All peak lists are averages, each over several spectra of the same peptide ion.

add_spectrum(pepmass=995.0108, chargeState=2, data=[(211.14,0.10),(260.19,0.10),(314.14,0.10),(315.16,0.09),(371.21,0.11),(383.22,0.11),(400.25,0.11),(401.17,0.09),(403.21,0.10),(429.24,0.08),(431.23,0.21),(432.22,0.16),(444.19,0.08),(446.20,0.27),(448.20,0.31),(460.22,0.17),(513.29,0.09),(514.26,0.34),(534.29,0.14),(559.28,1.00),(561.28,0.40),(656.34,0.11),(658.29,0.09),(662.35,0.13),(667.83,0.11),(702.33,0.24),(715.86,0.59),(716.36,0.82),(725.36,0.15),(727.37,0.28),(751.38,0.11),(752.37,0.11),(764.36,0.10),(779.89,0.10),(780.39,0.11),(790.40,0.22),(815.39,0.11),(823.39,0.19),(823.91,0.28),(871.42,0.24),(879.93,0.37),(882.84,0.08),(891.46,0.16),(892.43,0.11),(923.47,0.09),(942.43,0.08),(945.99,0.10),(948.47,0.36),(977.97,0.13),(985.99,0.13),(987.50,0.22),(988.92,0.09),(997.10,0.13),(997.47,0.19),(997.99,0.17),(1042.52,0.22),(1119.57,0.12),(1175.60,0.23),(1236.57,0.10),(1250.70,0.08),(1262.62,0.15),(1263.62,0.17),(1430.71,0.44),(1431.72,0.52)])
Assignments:
m/z 260.19: y(2)
m/z 662.35: y(5)
m/z 790.40: y(6)
m/z 891.46: y(7)
m/z 948.47: y(8)
m/z 1175.60: y(10)
m/z 1262.62: y(11)
m/z 1430.71: y(13)
m/z 715.86: y(13)²⁺
m/z 751.38: y(14)²⁺
m/z 779.89: y(15)²⁺
m/z 823.39: y(16)²⁺
m/z 879.93: y(17)²⁺
m/z 431.23: b(4)
m/z 559.28: b(6)
m/z 656.34: b(7)
m/z 727.37: b(8)
m/z 871.42: b(10)
m/z 985.99: precursor-H2O²⁺
m/z 315.16: internal SGK[Acetyl]
m/z 716.36: y(13)²⁺ isotope
m/z 780.39: y(15)²⁺ isotope
m/z 823.91: y(16)²⁺ isotope
m/z 1263.62: y(11) isotope
m/z 1431.72: y(13) isotope
Leading candidate: VMISGAPASGK[Acetyl]GTQC[Carbamidomethyl]ELIK
Estimated probability: 0.99
Other contenders: none
Modifications: acetylation on K11 and carbamidomethylation on C15 | Calculated monoisotopic mass: 1988.0071 Da | Protein's organism: Zea mays | Order not fixed by the main ion series: V1-M2, C15-L17, I18-K19

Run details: Organism(s): Zea mays. Fragmentation | CID.